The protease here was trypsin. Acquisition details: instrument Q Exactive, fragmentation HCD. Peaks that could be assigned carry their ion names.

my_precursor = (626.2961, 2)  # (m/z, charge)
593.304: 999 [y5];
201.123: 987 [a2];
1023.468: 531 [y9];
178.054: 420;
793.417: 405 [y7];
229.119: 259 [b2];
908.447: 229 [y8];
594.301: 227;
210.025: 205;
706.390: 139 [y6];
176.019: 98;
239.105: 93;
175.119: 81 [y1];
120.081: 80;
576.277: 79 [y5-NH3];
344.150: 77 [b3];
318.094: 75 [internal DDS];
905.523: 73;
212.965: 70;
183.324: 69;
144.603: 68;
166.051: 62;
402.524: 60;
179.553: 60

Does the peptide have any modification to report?
Nope.

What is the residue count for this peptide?
A total of 11 residues.

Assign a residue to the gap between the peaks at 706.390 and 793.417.
A residue mass of 87.032, that of serine (S), matches the observed gap of 87.027.

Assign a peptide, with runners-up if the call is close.
DLDDSLPSYAR, very high

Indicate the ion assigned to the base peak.
Ion y5 is the peak at m/z 593.304: the last 5 residues (PSYAR), charge 1+.

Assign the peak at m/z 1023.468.
m/z 1023.468 is due to y9, that is, the last 9 residues (DDSLPSYAR), charge 1+.